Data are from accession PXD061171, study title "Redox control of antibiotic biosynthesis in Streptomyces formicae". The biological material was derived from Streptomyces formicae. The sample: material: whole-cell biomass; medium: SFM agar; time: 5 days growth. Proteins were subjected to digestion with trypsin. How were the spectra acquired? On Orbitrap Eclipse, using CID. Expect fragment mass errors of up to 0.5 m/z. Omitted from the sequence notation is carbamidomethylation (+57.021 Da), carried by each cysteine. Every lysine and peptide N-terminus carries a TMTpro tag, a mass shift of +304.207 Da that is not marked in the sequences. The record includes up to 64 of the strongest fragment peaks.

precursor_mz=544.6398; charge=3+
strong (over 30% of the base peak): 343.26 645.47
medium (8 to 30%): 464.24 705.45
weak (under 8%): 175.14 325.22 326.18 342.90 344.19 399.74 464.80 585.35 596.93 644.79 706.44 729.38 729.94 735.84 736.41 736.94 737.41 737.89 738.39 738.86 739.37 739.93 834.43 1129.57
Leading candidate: ATLDEALRDPAR
Confidence: 90%
Mods: only the fixed ones
Molecular formula: C63[13C]7H119N19[15N]2O23
Precursor mass error: +0.8 ppm
Matched intensity: 81%
Bonds covered: 4 of 11
Protein match: UTP--glucose-1-phosphate uridylyltransferase (KY5_0696c, A0A291Q2M0)
Position in protein: 270-281
Taxon: Streptomyces formicae
Observed mass: 1630.898 Da
Residues the ladder does not order: A1-D4, A6-D9, P10-A11
Interpreted peaks: 645.47 = b9++ | 343.26 = y3 | 464.24 = y8++ | 705.45 = b4 | 729.38 = b11++ | 399.74 = y7++ | 175.14 = y1 | 834.43 = b5 | 706.44 = b4 13C | 325.22 = y3-H2O